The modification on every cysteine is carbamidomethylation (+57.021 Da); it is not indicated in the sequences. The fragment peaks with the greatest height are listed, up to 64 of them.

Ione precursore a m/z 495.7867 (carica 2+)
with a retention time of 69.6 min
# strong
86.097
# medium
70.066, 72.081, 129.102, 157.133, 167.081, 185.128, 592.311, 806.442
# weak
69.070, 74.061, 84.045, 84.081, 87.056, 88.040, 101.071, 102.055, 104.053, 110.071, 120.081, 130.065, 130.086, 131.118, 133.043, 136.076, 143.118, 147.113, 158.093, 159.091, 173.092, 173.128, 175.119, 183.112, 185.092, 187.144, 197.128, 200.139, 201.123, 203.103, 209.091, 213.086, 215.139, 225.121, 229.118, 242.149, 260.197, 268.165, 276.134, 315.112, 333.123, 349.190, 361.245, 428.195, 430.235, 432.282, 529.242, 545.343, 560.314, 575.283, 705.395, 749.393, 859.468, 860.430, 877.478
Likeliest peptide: IATLCATLK
Reliability: 0.99
Other contenders: none found
Calculated mass: 989.5580 Da | Intensity explained: 57% | Protein match: Syntaxin-binding protein 1 (Stxbp1, O08599) | Organism: Mus musculus | Neutral mass: 989.559 Da | Termini: one end was not made by the enzyme
Fragment annotation: 74.06 imm(T), 84.08 imm(K-NH3), 86.10 imm(L/I), 129.10 y1-H2O, 130.09 y1-NH3, 133.04 imm(C(cam)), 147.11 y1, 157.13 a2, 173.09 int AT, 185.13 b2, 187.14 int TL-CO, 197.13 int TL-H2O, 215.14 int TL, 260.20 y2, 268.17 b3-H2O, 315.11 int CAT-H2O, 333.12 int CAT, 361.25 y3, 430.24 y8-H2O 2+, 432.28 y4, 575.28 y5-NH3, 592.31 y5, 705.40 y6, 806.44 y7, 859.47 y8-H2O, 877.48 y8

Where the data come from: The origin of the sample is Mus musculus. Sample conditions: genotype: wild type. The digest was prepared with trypsin. Mass spectrometer Q Exactive Plus, fragmentation HCD.